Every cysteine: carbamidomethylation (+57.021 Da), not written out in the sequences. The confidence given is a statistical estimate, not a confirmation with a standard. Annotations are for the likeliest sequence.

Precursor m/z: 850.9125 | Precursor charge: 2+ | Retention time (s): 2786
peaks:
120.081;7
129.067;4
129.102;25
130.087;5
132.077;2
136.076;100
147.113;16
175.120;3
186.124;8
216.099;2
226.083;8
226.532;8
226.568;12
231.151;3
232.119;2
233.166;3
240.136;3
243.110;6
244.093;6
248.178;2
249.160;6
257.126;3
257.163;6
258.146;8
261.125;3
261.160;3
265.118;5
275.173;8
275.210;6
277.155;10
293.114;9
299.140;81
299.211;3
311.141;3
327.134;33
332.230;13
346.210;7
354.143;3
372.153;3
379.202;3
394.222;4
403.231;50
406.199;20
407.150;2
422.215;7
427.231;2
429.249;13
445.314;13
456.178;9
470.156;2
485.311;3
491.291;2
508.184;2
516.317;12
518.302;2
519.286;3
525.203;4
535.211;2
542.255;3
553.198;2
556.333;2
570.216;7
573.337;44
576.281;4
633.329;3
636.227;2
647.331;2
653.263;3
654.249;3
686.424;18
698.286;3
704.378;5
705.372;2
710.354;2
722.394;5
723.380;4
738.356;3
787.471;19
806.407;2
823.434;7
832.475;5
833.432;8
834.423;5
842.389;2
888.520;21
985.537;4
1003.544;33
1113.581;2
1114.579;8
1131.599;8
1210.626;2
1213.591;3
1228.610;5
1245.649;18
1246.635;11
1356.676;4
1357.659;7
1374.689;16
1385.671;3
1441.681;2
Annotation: y1+ +K 147.11, y2+ +Q 275.17, y3+ +A 346.21, y4+ +G 403.23, y5+ +I 516.32, y6+ +G 573.34, y7+ +L 686.42, y8+ +T 787.47, y9+ +T 888.52, y10+ +D 1003.54, y11+ +Q 1131.60, y12+ +N 1245.65, y13+ +E 1374.69, b2+ +YY 327.13, b3+ +E 456.18, b4+ +N 570.22, b5+ +Q 698.29, y1-H2O+ 129.10, y1-NH3+ 130.09, y2-H2O+ 257.16, y2-NH3+ 258.15, y10-H2O+ 985.54, y11-NH3+ 1114.58, y12-NH3+ 1228.61, y13-H2O+ 1356.68, y13-NH3+ 1357.66, b4-NH3+ 553.20, a2+ 299.14, int(GA) 129.07, int(EN-CO) 216.10, int(EN-H2O) 226.08, int(NQ) 243.11, int(EN) 244.09, int(GAQ) 257.13, int(YE-CO) 265.12, int(YE) 293.11, int(ENQ-H2O) 354.14, int(ENQ) 372.15, immonium Y 136.08
Sequence: YYENQDTTLGIGAQK
Confidence: near certain, 99%
Mods: none
Mass error: +3.0 ppm
Bond coverage: 13 of 14
From protein: Stage II sporulation protein E (SpoIIE) (Ferpe_0858, H9UBS9)
Observed mass: 1699.810 Da
Stretches of unproven order: none

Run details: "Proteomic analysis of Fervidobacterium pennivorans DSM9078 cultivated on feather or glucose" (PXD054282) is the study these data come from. The sample was taken from Fervidobacterium pennivorans DSM 9078. Sample details: strain: DSM 9078; genome: CP003260. Proteolysis: trypsin. Instrument: Orbitrap Exploris 480.